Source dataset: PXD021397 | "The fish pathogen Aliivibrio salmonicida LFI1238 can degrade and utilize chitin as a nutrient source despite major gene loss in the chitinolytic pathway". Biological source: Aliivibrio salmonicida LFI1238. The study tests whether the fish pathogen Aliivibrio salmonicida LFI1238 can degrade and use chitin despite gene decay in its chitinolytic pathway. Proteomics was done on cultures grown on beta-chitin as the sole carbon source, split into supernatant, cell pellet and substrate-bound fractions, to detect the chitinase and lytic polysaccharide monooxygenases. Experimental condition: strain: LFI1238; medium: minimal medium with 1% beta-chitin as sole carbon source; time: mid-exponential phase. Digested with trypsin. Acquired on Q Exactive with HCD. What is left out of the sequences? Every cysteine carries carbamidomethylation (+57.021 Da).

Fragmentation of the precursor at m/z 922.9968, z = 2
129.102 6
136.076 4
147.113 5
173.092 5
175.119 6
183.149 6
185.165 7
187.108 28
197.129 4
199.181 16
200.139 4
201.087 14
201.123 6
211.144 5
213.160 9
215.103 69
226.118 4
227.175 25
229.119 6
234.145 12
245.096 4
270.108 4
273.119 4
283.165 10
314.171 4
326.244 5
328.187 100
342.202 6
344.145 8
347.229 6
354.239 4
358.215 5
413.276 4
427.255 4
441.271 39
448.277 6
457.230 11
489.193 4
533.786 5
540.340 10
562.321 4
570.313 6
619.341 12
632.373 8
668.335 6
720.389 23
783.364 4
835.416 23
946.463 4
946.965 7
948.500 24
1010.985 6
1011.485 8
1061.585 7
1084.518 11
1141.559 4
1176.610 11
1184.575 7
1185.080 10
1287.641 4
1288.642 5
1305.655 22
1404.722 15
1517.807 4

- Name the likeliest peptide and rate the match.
  - DVLLVEDIIDTGNTLSK	secure, 99%

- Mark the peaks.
  328.19 [b_3] | 215.10 [b_2] | 441.27 [b_4] | 187.11 [a_2] | 227.18 [int LL] | 948.50 [y_9] | 720.39 [y_7] | 835.42 [y_8] | 1305.66 [y_12] | 199.18 [int LL-CO] | 1404.72 [y_13] | 234.15 [y_2] | 619.34 [y_6] | 1176.61 [y_11] | 457.23 [int LVED] | 540.34 [b_5] | 213.16 [int VL] | 344.15 [int VED] | 185.17 [int VL-CO] | 1061.59 [y_10] | 201.12 [int LS] | 129.10 [y_1-H2O] | 448.28 [y_4] | 229.12 [int VE] | 342.20 [int LVE] | 347.23 [y_3] | 1288.64 [y_12-H2O iso1] | 326.24 [int VLL] | 147.11 [y_1] | 1287.64 [y_12-H2O] | 413.28 [a_4] | 562.32 [y_5] | 273.12 [int TGN] | 1517.81 [y_14]

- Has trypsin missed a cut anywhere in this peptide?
  None present.

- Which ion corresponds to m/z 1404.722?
  The annotation at m/z 1404.722 is y_13, which stands for the last 13 residues (VEDIIDTGNTLSK), charge 1+.

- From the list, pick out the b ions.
  b2, b3, b4 and b5.